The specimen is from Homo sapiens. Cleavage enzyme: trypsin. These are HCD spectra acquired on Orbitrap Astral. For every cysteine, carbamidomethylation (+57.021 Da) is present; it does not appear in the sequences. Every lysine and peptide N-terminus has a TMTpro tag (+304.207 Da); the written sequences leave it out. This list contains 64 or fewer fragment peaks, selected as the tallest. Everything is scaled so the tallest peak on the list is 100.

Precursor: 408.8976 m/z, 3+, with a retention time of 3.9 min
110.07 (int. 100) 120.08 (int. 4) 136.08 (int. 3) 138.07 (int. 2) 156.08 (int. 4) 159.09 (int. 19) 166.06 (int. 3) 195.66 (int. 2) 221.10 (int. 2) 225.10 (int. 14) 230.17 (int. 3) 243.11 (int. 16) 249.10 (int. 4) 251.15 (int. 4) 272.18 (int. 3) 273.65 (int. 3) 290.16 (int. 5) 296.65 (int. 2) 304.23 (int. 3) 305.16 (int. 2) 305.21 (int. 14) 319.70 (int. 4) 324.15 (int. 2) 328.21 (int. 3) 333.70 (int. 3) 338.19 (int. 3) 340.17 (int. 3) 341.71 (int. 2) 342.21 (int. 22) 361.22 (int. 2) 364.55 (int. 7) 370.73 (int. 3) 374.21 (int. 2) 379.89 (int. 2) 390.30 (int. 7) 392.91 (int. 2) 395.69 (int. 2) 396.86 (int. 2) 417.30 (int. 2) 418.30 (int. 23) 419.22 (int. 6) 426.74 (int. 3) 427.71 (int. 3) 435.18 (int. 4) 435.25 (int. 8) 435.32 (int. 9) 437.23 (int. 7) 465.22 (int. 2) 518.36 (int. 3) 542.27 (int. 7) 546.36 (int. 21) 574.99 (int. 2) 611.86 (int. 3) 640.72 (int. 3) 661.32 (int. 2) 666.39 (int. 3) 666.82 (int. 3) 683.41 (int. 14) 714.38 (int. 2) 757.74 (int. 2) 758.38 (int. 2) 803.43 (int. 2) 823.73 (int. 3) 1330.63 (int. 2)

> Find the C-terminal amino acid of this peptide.
Serine [S].

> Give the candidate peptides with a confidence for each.
LQHWIHS (confidence 0.95)

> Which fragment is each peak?
110.07: imm(H), 159.09: imm(W), 225.10: y2-H2O, 243.11: y2, 251.15: IH internal, 305.21: intact tag, 324.15: HW internal, 333.70: b3-NH3++, 340.17: y5++, 342.21: b3++, 390.30: a1, 418.30: b1, 426.74: b4-NH3++, 435.25: b4++, 437.23: HWI internal, 518.36: a2, 542.27: y4, 546.36: b2, 661.32: y5-H2O, 666.39: b3-NH3, 683.41: b3

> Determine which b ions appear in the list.
b1, b2, b3 and b4.

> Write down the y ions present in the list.
y2, y4 and y5.

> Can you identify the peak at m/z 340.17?
The peak at m/z 340.17 comes from y5++, that is, the last 5 residues (HWIHS), charge 2+.

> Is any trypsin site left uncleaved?
Zero missed sites.